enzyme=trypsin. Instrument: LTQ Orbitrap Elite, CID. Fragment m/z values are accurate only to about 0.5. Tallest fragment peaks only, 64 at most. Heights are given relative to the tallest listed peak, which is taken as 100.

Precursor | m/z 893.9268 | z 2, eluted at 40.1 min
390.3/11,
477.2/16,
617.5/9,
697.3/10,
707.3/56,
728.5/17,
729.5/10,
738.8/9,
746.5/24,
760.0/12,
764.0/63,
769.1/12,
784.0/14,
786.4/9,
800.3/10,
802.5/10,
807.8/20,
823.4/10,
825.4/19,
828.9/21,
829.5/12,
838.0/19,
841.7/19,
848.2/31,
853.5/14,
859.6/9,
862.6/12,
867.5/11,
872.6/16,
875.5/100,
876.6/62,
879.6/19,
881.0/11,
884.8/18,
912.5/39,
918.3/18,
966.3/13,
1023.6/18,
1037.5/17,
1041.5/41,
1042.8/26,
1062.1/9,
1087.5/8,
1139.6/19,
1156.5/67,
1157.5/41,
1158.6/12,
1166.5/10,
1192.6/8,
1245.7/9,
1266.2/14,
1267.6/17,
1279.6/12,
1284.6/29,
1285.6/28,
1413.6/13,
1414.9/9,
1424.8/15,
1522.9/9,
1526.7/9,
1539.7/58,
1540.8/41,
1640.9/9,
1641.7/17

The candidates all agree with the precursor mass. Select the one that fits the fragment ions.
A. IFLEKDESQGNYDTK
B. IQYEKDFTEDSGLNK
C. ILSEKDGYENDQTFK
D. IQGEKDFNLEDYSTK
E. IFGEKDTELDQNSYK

Choice A (IFLEKDESQGNYDTK). Matched b and y fragment ions: 15 for A, 5 for B, 2 for C, 2 for D and 4 for E.

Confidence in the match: 99%
What each peak is: 697.3 y6+; 707.3 y12++; 728.5 b6-H2O+; 746.5 b6+; 764.0 y13++; 825.4 y7+; 875.5 b7+; 876.6 b7+ 13C; 884.8 prec-H2O++; 912.5 y8+; 1041.5 y9+; 1156.5 y10+; 1157.5 y10+ 13C; 1267.6 y11-NH3+; 1284.6 y11+; 1285.6 y11+ 13C; 1413.6 y12+; 1424.8 b12+; 1526.7 y13+; 1539.7 b13+; 1540.8 b13+ 13C; 1640.9 b14+